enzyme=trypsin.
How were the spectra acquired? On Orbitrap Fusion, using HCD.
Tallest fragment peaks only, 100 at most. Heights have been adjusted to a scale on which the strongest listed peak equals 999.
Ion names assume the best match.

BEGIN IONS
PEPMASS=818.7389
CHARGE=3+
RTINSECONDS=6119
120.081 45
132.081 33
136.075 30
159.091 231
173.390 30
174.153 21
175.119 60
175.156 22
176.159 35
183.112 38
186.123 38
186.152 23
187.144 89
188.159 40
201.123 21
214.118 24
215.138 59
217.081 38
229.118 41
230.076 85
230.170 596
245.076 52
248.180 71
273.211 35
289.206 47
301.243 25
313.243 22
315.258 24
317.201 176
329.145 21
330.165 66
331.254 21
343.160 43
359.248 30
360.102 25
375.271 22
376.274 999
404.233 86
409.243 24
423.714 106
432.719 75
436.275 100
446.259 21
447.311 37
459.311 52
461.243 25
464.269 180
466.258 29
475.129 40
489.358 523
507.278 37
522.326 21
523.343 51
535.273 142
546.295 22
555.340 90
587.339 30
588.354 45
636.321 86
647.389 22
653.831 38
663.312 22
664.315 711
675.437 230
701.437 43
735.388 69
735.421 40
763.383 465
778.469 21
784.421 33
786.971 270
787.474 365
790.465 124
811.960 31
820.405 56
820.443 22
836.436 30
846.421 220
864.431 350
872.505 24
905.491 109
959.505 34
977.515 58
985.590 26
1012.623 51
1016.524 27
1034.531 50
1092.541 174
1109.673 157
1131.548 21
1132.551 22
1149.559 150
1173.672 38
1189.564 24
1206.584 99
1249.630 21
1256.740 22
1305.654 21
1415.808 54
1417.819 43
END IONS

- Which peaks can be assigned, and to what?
  y1 +K(tmt) at 376.27, y2 +I at 489.36, y3 +W at 675.44, y4 +D at 790.47, y5 +D at 905.49, y6 +E at 1034.53, y7 +D at 1149.56, y12++ at 846.42, b1 +(tmt)-S at 317.20, b2 +S at 404.23, b3 +M at 535.27, b4 +E at 664.32, b5 +V at 763.38, b6 +T at 864.43, b7 +L at 977.52, b8 +D at 1092.54, b9 +N at 1206.58, b10 +V at 1305.65, y1-NH3 at 359.25, y6-H2O at 1016.52, y7-H2O at 1131.55, b7-H2O at 959.51, b9-NH3 at 1189.56, a1 at 289.21, a3 at 507.28, a4 at 636.32, a5 at 735.39, a6 at 836.44, VT-H2O internal at 183.11, NV-CO internal at 186.12, TL-CO internal at 187.14, VT internal at 201.12, NV internal at 214.12, TL internal at 215.14, DE-CO internal at 217.08, EV internal at 229.12, DN internal at 230.08, DE internal at 245.08, DNV internal at 329.15, EVT internal at 330.17, LDN internal at 343.16, DED internal at 360.10, DEDD internal at 475.13, imm. W at 159.09, intact tag at 230.17, y7-H2O M+1 at 1132.55

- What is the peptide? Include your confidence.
  (tmt)-SSMEVTLDNVDEDDWIK(tmt), firm

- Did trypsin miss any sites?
  None were missed.

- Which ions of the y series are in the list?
  y1, y2, y3, y4, y5, y6, y7 and y12.

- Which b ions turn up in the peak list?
  b1, b2, b3, b4, b5, b6, b7, b8, b9 and b10.